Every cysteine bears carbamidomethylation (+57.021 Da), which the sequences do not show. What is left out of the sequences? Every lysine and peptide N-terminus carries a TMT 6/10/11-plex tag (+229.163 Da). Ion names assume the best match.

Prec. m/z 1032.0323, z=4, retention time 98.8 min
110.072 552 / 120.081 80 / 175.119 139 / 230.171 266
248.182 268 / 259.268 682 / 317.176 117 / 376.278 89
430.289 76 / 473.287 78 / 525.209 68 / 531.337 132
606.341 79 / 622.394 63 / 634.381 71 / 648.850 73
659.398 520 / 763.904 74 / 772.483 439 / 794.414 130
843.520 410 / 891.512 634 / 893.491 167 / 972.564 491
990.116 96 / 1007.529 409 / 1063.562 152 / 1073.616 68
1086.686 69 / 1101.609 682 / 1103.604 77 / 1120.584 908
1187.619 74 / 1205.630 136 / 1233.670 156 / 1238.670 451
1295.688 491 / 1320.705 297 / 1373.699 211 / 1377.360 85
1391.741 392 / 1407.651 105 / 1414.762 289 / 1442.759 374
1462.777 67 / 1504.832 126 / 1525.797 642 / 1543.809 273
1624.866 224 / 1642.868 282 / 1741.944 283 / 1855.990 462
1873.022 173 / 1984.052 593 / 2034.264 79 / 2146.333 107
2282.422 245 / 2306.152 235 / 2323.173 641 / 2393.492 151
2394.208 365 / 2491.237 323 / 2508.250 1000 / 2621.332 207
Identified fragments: {"imm. H": 110.072, "imm. F": 120.081, "y(1)": 175.119, "whole tag": 230.171, "b(2)": 430.289, "y(4)": 473.287, "b(3)": 531.337, "b(4)": 659.398, "b(5)": 772.483, "b(6)": 843.520, "y(8)": 891.512, "y(18)-NH3^2": 893.491, "b(7)": 972.564, "y(10)": 1063.562, "a(8)": 1073.616, "b(8)": 1101.609, "y(11)": 1120.584, "y(12)": 1233.670, "b(9)": 1238.670, "b(10)": 1295.688, "y(13)": 1320.705, "y(14)": 1391.741, "a(11)": 1414.762, "b(11)": 1442.759, "y(15)": 1504.832, "b(12)-H2O": 1525.797, "b(12)": 1543.809, "b(13)-H2O": 1624.866, "b(13)": 1642.868, "b(14)": 1741.944, "b(15)": 1855.990, "b(16)": 1984.052, "b(19)-NH3": 2306.152, "b(19)": 2323.173, "b(20)": 2394.208, "b(21)-NH3": 2491.237, "b(21)": 2508.250, "b(22)": 2621.332}
Ranked matches: {"SLTQLAEEHGFTVVNQHSDANIIASIGGDGTFLQAVR": "almost certain"}
Modifications: only the fixed ones | Chemical formula: C177[13C]4H287N50[15N]O59 | Precursor mass error: -3.1 ppm | Cleavages seen: 27 of 36 | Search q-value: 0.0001 | From protein: NAD kinase 2 (nadK2, O34934) | Location: 24-60 | Taxon: Bacillus subtilis | Observed mass: 4124.100 Da

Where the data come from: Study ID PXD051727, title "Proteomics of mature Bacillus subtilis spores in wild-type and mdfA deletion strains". The sample was prepared from Bacillus subtilis PY79. Recorded for this sample: strain: PY79; material: mature spores; extract: high pH reversed-phase peptide fraction; fraction: 6. Enzyme: trypsin. Acquisition was done on Orbitrap Fusion.